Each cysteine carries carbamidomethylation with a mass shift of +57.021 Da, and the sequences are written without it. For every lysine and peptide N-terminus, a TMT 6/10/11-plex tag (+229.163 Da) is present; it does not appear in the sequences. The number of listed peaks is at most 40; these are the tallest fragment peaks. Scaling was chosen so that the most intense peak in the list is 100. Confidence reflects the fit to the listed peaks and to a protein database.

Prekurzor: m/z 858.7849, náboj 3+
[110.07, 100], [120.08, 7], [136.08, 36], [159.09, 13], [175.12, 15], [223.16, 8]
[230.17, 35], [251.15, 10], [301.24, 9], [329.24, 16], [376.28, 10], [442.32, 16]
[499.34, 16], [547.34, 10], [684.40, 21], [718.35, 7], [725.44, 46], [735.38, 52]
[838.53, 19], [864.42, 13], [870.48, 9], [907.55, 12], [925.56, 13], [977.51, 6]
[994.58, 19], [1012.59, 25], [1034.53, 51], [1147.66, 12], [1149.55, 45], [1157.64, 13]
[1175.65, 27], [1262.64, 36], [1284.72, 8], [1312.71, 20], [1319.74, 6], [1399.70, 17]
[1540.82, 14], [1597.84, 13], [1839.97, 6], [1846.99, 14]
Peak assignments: 110.07: H immonium | 136.08: Y immonium | 175.12: y1 | 223.16: int. HL-CO | 230.17: cleaved tag | 251.15: int. HL | 301.24: a1 | 329.24: b1 | 442.32: b2 | 499.34: b3 | 718.35: y6-NH3 | 725.44: b5 | 735.38: y6 | 838.53: b6 | 864.42: y7 | 907.55: b7-H2O | 925.56: b7 | 977.51: y8 | 994.58: b8-H2O | 1012.59: b8 | 1034.53: y9 | 1147.66: a9 | 1149.55: y10 | 1157.64: b9-H2O | 1175.65: b9 | 1262.64: y11 | 1284.72: a10 | 1312.71: b10 | 1399.70: y12 | 1540.82: b12 | 1597.84: b13 | 1839.97: b15
Candidate: VLGPELSSYHLDGLEPATQYR
P(correct): 99%
Also possible: none
Molecular formula: C113[13C]4H181N28[15N]O36
Error: +0.0 ppm
Share of listed intensity explained: 89%
Bond coverage: 15 of 20
Taxon: Homo sapiens
Measured neutral mass: 2573.333 Da
Residues whose order the peaks leave open: P4-E5, P16-Y20

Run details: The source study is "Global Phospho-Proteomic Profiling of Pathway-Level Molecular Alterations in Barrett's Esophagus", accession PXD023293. This one is from Homo sapiens. Digestion was done with trypsin. The peptides were measured on Q Exactive HF-X. Fragment peaks have been charge-reduced to 1+ wherever their charge could be determined.